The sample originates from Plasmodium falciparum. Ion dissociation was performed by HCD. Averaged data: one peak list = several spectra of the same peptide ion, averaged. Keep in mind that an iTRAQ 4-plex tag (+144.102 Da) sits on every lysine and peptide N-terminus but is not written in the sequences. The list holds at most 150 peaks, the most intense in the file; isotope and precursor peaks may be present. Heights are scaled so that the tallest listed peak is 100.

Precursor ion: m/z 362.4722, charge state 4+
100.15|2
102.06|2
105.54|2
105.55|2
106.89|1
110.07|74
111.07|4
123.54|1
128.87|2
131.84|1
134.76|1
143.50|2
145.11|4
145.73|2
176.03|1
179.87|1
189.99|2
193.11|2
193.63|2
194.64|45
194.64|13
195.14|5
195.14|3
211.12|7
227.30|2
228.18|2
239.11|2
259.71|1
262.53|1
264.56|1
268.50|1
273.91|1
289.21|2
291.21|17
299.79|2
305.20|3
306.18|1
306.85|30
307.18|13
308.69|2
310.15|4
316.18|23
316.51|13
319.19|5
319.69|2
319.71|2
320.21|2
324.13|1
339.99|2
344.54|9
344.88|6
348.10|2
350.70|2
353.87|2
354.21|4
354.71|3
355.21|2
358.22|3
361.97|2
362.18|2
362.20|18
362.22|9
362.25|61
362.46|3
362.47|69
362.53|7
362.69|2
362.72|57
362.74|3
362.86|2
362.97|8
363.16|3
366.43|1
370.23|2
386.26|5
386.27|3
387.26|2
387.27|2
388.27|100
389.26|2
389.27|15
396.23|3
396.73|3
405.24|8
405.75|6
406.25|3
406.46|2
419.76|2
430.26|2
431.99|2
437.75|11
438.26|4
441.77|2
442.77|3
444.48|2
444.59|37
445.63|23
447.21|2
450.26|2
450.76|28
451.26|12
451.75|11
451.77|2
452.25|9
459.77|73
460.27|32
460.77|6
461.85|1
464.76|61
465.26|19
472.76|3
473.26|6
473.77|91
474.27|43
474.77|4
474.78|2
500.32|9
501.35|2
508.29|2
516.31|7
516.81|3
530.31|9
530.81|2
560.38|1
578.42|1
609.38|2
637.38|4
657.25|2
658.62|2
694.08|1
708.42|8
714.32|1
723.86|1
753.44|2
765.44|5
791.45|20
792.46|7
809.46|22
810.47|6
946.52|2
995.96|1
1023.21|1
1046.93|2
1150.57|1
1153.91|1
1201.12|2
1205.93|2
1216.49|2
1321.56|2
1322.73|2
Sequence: LIEHATHLPK
Confidence: firm
PTMs: only the fixed ones
Theoretical neutral mass: 1445.8598 Da
Intensity explained: 58%
Residues the ladder does not order: L1-E3
Peak assignments: {"102.06": "Imm-E", "110.07": "Imm-H", "111.07": "Imm-H M+1", "145.11": "whole tag", "194.64": "y2++", "195.14": "y2++ M+1", "195.14": "y2++ M+1", "211.12": "internal TH-CO", "239.11": "internal TH", "291.21": "y1", "310.15": "internal HAT", "316.18": "b7+++", "316.51": "b7+++ M+1", "319.19": "b4++", "319.69": "b4++ M+1", "319.71": "y4++", "353.87": "b8+++", "358.22": "prec-NH3++++", "362.47": "prec++++", "362.72": "prec++++ M+1", "362.97": "prec++++ M+2", "370.23": "y5++", "388.27": "y2", "389.27": "y2 M+1", "396.23": "b6-H2O++", "396.73": "b6-H2O++ M+1", "405.24": "b6++", "405.75": "y6++", "406.25": "y6++ M+1", "447.21": "internal HATH", "464.76": "b7-H2O++", "465.26": "b7-H2O++ M+1", "473.77": "b7++", "474.27": "b7++ M+1", "474.77": "b7++ M+2", "500.32": "b3", "501.35": "y3", "530.31": "b8++", "530.81": "b8++ M+1", "609.38": "a4", "637.38": "b4", "708.42": "b5", "791.45": "b6-H2O", "792.46": "b6-H2O M+1", "809.46": "b6", "810.47": "b6 M+1", "946.52": "b7"}